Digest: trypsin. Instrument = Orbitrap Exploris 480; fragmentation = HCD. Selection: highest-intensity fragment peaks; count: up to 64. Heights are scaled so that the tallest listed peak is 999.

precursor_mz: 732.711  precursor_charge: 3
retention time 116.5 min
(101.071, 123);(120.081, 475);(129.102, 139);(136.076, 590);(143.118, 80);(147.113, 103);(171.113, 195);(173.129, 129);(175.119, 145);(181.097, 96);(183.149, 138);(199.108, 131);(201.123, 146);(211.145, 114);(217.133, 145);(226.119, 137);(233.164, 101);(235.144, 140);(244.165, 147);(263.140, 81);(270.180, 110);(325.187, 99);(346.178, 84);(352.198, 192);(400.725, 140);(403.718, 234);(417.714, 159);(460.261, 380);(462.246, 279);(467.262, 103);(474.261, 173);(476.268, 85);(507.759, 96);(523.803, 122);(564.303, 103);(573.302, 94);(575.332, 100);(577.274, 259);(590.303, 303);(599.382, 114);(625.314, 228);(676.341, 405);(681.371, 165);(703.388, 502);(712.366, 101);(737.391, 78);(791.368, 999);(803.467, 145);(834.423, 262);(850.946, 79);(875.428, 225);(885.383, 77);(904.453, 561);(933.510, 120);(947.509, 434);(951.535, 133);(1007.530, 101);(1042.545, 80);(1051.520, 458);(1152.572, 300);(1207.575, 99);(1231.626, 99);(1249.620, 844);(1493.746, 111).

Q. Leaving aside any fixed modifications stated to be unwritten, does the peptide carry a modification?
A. No modification to report.

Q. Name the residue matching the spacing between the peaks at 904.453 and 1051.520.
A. A residue mass of 147.068, that of phenylalanine (F), matches the observed gap of 147.067.

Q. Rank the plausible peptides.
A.
- IPQVHQPFPTFIDVDTWR - 99%

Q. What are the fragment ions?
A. 101.071 immonium Q, 120.081 immonium F, 171.113 PT-CO internal, 175.119 y1, 181.097 PT-H2O internal, 183.149 a2, 199.108 PT internal, 211.145 b2, 226.119 PQ internal, 325.187 PQV internal, 346.178 FPT internal, 352.198 b6²⁺, 400.725 b7²⁺, 462.246 y3, 474.261 b8²⁺, 564.303 b10-H2O²⁺, 575.332 b5, 577.274 y4, 590.303 PQVHQ internal, 625.314 y10²⁺, 676.341 y5, 703.388 b6, 791.368 y6, 904.453 y7, 947.509 b8, 1051.520 y8, 1152.572 y9, 1249.620 y10, 1493.746 y12

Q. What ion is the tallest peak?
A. At m/z 791.368 the ion is y6, which denotes the last 6 residues (DVDTWR), charge 1+.